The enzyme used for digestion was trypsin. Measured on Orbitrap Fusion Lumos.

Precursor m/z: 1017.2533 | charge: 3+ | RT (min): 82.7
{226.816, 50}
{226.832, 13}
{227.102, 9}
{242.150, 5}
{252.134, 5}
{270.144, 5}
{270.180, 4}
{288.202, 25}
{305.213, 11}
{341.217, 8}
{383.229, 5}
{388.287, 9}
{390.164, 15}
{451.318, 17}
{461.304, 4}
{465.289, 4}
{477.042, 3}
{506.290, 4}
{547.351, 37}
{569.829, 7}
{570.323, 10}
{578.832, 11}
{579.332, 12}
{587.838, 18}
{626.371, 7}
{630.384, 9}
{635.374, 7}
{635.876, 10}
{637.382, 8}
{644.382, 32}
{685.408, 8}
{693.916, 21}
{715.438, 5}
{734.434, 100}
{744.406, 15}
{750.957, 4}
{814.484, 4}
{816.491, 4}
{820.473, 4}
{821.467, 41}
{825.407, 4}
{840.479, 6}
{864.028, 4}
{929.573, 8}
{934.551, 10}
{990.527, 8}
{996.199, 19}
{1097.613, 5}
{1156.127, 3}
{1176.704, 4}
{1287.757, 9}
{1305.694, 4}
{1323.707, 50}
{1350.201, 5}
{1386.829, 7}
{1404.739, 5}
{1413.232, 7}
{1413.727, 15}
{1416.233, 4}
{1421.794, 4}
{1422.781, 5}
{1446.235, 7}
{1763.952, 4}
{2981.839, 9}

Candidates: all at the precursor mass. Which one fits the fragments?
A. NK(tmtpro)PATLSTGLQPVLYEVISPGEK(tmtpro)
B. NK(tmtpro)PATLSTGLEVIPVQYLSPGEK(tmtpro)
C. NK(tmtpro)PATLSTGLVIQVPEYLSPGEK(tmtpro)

Select C (NK(tmtpro)PATLSTGLVIQVPEYLSPGEK(tmtpro)). Matching b and y ions: 13 for A, 15 for B and 20 for C.

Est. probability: 0.99
Annotated peaks:
PE internal: 227.102
IQ internal: 242.150
PAT-H2O internal: 252.134
PAT internal: 270.144
GLV internal: 270.180
cleaved tag: 305.213
VIQ internal: 341.217
PATL internal: 383.229
PEY internal: 390.164
y1: 451.318
b6²⁺: 465.289
b2: 547.351
b9-H2O²⁺: 578.832
b9-NH3²⁺: 579.332
b9²⁺: 587.838
b10-H2O²⁺: 635.374
b10-H2O²⁺ 13C: 635.876
y3: 637.382
b10²⁺: 644.382
b11-NH3²⁺: 685.408
b11²⁺: 693.916
b4: 715.438
y4: 734.434
b13²⁺: 814.484
b5: 816.491
y5: 821.467
b14²⁺: 864.028
b6: 929.573
y6: 934.551
y7: 1097.613
b10: 1287.757
y9-H2O: 1305.694
y9: 1323.707
b11: 1386.829
y10: 1422.781